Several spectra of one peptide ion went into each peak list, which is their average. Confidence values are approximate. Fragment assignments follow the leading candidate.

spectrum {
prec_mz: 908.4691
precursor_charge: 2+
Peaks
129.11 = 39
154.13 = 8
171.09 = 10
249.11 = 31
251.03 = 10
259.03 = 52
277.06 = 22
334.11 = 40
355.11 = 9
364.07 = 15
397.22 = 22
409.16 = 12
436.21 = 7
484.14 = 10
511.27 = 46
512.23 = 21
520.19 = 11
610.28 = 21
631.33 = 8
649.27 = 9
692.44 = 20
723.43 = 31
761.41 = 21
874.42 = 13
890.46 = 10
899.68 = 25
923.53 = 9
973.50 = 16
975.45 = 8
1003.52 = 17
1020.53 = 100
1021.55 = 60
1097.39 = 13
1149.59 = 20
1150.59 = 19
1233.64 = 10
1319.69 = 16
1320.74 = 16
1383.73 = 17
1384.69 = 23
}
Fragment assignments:
1020.53 y9
1021.55 y9 iso1
259.03 b2-H2O
511.27 y4
334.11 b3
129.11 y1-H2O
249.11 a2
723.43 y6
899.68 precursor-H2O++
277.06 b2
397.22 y3
761.41 y14-H2O++
610.28 y5
512.23 y4 iso1
692.44 y12++
1149.59 y10
1003.52 y9-NH3
1383.73 y12
520.19 b5
649.27 b6-H2O
923.53 y8
Matches:
- EFGVSM(+15.99)EPSILVNHIK - confident
Modifications: oxidation on M6
Calculated mass: 1814.9237 Da
Bonds covered: 11 of 15

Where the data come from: The sample material stems from Zea mays. The method of fragmentation was HCD. Fragment tolerance: 0.5 m/z.